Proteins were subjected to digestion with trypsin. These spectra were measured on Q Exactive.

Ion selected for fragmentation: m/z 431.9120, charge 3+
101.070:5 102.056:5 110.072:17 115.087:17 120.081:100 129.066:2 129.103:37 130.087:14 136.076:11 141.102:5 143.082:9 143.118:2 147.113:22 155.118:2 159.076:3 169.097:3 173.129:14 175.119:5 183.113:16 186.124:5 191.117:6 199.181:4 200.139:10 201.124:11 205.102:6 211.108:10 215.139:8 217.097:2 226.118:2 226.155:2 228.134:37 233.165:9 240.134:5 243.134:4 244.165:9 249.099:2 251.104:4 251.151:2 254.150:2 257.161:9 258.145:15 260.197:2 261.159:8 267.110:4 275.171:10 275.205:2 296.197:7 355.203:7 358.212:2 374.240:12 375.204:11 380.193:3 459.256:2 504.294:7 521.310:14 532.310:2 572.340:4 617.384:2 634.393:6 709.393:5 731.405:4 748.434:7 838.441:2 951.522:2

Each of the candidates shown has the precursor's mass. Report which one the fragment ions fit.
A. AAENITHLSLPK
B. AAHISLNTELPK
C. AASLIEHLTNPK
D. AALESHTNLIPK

It's C: AASLIEHLTNPK. Matched b and y ions by option: 3 for A, 3 for B, 10 for C and 3 for D.

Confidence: 99%
Assigned peaks:
147.113  y1
244.165  y2
358.212  y3
459.256  y4
572.340  y5
709.393  y6
355.203  y6 2+
838.441  y7
951.522  y8
143.082  b2
129.103  y1-H2O
130.087  y1-NH3
226.155  y2-H2O
115.087  a2
102.056  imm. E
110.072  imm. H